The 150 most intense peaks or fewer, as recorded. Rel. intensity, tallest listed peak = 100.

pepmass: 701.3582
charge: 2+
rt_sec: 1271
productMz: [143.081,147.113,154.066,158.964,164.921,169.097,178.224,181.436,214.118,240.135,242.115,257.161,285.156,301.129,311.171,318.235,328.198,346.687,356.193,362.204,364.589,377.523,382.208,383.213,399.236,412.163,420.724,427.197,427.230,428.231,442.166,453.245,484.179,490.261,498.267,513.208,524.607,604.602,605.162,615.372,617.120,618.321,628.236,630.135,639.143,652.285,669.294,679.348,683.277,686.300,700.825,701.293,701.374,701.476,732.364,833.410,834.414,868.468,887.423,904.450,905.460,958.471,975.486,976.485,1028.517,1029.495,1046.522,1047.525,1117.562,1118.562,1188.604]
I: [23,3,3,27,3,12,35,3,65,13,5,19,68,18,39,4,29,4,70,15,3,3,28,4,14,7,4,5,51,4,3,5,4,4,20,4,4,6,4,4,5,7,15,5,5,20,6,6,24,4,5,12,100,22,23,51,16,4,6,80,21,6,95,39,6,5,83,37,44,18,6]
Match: AAAAAAAATNQQGSAK (prob. 99%)
PTMs: none
Error: +0.7 ppm
Bond coverage: 12 of 15
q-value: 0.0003
Protein's organism: Mus musculus
Observed mass: 1400.702 Da
Residues whose order the peaks leave open: G13-A15
Peak assignments: 143.081 b2 | 147.113 y1 | 214.118 b3 | 257.161 a4 | 285.156 b4 | 328.198 a5 | 356.193 b5 | 362.204 y4 | 399.236 a6 | 427.230 b6 | 428.231 b6 isotope | 490.261 y5 | 498.267 b7 | 618.321 y6 | 732.364 y7 | 833.410 y8 | 834.414 y8 isotope | 887.423 y9-NH3 | 904.450 y9 | 905.460 y9 isotope | 975.486 y10 | 976.485 y10 isotope | 1028.517 y11-H2O | 1029.495 y11-NH3 | 1046.522 y11 | 1047.525 y11 isotope | 1117.562 y12 | 1118.562 y12 isotope | 1188.604 y13

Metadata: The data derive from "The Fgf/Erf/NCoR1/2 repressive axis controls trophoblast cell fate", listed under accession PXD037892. In terms of species, the sample is from Mus musculus. Conditions of this sample: strain: TSGFP trophoblast stem cell line; material: trophoblast stem cells; genotype: Tbl1x-3xFlag overexpression; treatment: PD0325901; dose: 3 µM; extract: anti-FLAG co-immunoprecipitation of nuclear extract, on-bead digest; method: Orbitrap Fusion Lumos. Peptides were generated by digestion with trypsin. Note that fragmentation was by HCD.